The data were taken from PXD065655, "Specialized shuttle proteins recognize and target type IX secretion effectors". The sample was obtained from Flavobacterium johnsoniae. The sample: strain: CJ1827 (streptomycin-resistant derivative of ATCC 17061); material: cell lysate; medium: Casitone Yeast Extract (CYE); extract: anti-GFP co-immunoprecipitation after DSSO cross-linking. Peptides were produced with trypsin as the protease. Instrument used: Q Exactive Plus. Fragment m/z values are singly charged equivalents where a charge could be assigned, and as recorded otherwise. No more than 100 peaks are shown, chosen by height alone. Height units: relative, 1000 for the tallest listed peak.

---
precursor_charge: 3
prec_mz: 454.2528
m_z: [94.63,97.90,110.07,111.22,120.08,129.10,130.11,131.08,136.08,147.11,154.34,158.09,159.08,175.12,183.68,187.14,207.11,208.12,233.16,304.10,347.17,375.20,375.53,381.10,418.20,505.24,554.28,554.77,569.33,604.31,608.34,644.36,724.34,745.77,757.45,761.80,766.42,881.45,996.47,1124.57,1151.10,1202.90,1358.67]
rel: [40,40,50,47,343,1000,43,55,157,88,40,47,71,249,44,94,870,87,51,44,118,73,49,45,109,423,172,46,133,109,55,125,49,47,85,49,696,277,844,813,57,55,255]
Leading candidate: ATTKEILVSAGDR (prob. 0.99)
Modified residues: none
Calculated mass: 1359.7358 Da
Precursor error: +0.6 ppm
Cleavages seen: 6 of 12
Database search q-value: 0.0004
Species: Flavobacterium johnsoniae
Residues the ladder does not order: A1-I6, G11-D12
Peak identities: 505.24 = y(5), 175.12 = y(1), 644.36 = b(6), 347.17 = y(3), 418.20 = y(4), 604.31 = y(6), 757.45 = b(7), 158.09 = y(1)-NH3